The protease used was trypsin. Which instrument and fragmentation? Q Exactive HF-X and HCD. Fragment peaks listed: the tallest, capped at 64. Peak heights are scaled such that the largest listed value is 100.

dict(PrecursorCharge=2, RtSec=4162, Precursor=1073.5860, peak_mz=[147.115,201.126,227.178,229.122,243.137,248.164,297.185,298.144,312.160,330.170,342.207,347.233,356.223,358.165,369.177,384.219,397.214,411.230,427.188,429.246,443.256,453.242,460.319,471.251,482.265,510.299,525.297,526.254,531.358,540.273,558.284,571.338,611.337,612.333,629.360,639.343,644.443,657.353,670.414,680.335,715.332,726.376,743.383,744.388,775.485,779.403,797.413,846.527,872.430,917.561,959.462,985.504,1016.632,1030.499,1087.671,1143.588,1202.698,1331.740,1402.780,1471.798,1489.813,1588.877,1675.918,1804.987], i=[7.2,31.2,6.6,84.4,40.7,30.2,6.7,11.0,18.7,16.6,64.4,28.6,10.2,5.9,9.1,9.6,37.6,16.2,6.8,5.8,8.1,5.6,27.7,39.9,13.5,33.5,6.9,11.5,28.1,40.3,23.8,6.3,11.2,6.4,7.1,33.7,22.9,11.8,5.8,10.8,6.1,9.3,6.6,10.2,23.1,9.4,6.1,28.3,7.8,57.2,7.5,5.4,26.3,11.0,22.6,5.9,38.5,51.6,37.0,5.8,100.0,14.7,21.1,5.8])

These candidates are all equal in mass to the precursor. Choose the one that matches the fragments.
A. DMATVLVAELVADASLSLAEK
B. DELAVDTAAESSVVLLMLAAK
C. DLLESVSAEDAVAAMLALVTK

Option: C; peptide: DLLESVSAEDAVAAMLALVTK.

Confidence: 99%
Assignments: [(147.12, "y1"), (201.13, "a2"), (227.18, "internal LL"), (229.12, "b2"), (243.14, "internal LE"), (248.16, "y2"), (312.16, "internal LES-H2O"), (330.17, "internal LES"), (342.21, "b3"), (347.23, "y3"), (356.22, "internal LLE"), (443.26, "a4"), (453.24, "b4-H2O"), (460.32, "y4"), (471.25, "b4"), (531.36, "y5"), (540.27, "b5-H2O"), (558.28, "b5"), (629.36, "a6"), (639.34, "b6-H2O"), (644.44, "y6"), (657.35, "b6"), (726.38, "b7-H2O"), (744.39, "b7"), (775.49, "y7"), (797.41, "b8-H2O"), (846.53, "y8"), (917.56, "y9"), (1016.63, "y10"), (1087.67, "y11"), (1202.70, "y12"), (1331.74, "y13"), (1402.78, "y14"), (1471.80, "y15-H2O"), (1489.81, "y15"), (1588.88, "y16"), (1675.92, "y17")]